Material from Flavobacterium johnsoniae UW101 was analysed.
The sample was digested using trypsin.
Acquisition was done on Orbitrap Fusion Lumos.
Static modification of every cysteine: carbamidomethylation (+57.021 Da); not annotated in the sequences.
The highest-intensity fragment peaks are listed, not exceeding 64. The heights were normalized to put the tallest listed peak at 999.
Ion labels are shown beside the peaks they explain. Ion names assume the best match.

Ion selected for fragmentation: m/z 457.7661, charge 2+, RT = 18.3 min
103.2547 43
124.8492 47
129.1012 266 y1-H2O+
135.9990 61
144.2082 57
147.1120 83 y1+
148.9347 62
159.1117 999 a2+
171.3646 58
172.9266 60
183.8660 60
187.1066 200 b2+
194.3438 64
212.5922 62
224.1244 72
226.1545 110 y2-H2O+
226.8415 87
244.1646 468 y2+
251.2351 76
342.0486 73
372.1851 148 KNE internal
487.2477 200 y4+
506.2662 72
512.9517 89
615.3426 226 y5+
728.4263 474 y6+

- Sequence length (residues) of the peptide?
  The peptide has 8 residues.

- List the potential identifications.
  1. SVLKNEPK (0.99)

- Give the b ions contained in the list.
  b2.

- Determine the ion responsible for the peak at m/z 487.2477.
  Peak at m/z 487.2477, assigned y4+: the last 4 residues (NEPK), charge 1+.

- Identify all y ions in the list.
  y1, y2, y4, y5 and y6.

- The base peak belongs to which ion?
  m/z 159.1117 is due to a2+, that is, the first 2 residues (SV), charge 1+, minus CO.